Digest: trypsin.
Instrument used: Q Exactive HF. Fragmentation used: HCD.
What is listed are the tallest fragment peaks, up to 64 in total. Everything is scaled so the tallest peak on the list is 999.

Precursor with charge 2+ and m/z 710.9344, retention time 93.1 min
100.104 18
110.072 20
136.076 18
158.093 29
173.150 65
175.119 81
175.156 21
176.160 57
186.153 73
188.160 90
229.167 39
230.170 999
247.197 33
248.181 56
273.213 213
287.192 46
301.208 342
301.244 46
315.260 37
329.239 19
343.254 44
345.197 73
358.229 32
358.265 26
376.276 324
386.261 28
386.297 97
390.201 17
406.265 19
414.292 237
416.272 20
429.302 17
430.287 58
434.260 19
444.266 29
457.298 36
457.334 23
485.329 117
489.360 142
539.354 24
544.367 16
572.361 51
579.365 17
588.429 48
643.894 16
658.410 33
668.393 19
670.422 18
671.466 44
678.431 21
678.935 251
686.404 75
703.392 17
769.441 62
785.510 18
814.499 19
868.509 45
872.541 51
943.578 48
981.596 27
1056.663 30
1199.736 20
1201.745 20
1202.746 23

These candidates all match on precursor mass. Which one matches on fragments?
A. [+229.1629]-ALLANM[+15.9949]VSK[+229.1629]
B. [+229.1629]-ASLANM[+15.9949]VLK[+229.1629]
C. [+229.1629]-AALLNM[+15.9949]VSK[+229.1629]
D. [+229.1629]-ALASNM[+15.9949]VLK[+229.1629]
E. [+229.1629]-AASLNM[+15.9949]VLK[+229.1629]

Option: D; peptide: [+229.1629]-ALASNM[+15.9949]VLK[+229.1629]. Count the b and y ions that match: 3 for A, 6 for B, 3 for C, 8 for D and 6 for E.

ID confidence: 99%
Marked peaks:
230.170: cleaved tag
273.213: a1
301.208: b1
358.265: y1-H2O
376.276: y1
386.297: a2
414.292: b2
457.334: a3
485.329: b3
489.360: y2
544.367: a4
572.361: b4
588.429: y3
658.410: a5
668.393: b5-H2O
671.466: y4-CH4SO
678.935: prec-CH4SO 2+
686.404: b5
769.441: b6-CH4SO
785.510: y5-CH4SO
868.509: b7-CH4SO
872.541: y6-CH4SO
943.578: y7-CH4SO
981.596: b8-CH4SO
1056.663: y8-CH4SO